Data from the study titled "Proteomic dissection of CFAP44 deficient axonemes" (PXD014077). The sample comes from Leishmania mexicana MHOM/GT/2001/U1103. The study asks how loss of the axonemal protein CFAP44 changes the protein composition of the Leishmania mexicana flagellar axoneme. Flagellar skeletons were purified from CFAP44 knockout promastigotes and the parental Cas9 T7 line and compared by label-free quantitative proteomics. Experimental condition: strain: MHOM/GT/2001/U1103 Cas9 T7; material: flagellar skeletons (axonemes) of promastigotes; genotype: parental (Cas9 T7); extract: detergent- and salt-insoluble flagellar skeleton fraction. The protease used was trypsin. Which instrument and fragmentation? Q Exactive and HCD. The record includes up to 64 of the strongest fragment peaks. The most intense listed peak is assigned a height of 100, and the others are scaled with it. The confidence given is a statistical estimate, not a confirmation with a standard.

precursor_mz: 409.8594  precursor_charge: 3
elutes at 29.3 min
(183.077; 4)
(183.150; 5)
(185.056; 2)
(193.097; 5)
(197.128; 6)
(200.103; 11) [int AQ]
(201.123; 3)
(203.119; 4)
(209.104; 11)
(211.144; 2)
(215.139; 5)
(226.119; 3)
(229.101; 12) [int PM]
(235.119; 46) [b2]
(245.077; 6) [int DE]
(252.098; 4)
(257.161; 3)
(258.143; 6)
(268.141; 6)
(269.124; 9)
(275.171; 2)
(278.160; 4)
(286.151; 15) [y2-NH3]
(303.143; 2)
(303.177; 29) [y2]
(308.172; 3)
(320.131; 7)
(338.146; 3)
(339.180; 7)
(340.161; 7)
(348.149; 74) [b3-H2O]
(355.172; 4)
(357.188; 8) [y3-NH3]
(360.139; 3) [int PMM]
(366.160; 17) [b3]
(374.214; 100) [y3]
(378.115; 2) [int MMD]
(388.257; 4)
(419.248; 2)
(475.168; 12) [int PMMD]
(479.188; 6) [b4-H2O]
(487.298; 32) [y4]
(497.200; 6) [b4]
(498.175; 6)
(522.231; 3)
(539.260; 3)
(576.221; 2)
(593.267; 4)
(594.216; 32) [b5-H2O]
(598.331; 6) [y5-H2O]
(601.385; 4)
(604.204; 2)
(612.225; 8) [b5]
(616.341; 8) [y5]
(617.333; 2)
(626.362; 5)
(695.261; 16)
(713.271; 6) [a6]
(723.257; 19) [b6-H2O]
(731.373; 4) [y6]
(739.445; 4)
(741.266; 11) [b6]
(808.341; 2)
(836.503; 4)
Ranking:
1. HPMMDELAQR	99%
Modifications: none | Molecular formula: C50H82N16O16S2 | Calculated mass: 1226.5536 Da | Precursor mass error: +2.2 ppm | Bond coverage: 7 of 9 | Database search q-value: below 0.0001 | Source protein: GTP-binding protein (LMXM_08_29_2200, E9ALK3) | Species: Leishmania mexicana | Residues the ladder does not order: H1-P2, Q9-R10